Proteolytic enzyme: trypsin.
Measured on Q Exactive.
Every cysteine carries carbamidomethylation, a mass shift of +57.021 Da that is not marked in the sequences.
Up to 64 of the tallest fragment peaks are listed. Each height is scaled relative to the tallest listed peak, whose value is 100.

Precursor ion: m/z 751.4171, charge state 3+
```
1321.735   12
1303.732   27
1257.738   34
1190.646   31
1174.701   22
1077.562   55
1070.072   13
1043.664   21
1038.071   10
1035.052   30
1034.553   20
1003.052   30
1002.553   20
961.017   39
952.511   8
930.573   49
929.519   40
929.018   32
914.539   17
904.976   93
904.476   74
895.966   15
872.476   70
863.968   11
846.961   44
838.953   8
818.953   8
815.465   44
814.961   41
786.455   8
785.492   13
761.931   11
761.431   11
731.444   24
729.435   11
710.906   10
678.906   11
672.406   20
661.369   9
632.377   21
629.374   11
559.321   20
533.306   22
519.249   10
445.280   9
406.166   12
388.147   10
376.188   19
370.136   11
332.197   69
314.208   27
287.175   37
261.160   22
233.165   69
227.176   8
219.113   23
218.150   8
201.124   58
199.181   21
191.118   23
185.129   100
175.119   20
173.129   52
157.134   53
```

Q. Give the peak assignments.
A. y1 +R = 175.119 | y11 = 1174.701 | y12 +M(ox) = 1321.735 | y12++ = 661.369 | y13++ +V = 710.906 | y14++ +T = 761.431 | y16++ +GN = 846.961 | y17++ +D = 904.476 | y18++ +L = 961.017 | y19++ +F = 1034.553 | y20++ +A = 1070.072 | b2 +IA = 185.129 | b3 +F = 332.197 | b4 +L = 445.280 | y12-CH4SO = 1257.738 | y12-H2O = 1303.732 | y12-CH4SO++ = 629.374 | y13-CH4SO++ = 678.906 | y14-CH4SO++ = 729.435 | y16-CH4SO++ = 814.961 | y17-CH4SO++ = 872.476 | y17-NH3++ = 895.966 | y18-CH4SO++ = 929.018 | y18-NH3++ = 952.511 | y19-CH4SO++ = 1002.553 | y20-CH4SO++ = 1038.071 | a2 = 157.134 | internal-FLD = 376.188 | internal-DGNT = 388.147 | y14++ isotope = 761.931 | y16-CH4SO++ isotope = 815.465 | y17++ isotope = 904.976 | y18-CH4SO++ isotope = 929.519 | y19-CH4SO++ isotope = 1003.052 | y19++ isotope = 1035.052

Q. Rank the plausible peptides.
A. IAFLDGNTVM(ox)M(ox)LGKVIATVAR (near certain, 99%)

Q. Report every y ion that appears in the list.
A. y1, y11, y12, y13, y14, y16, y17, y18, y19 and y20.

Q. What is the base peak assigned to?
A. You are looking at b2 at m/z 185.129, which corresponds to the first 2 residues (IA), charge 1+.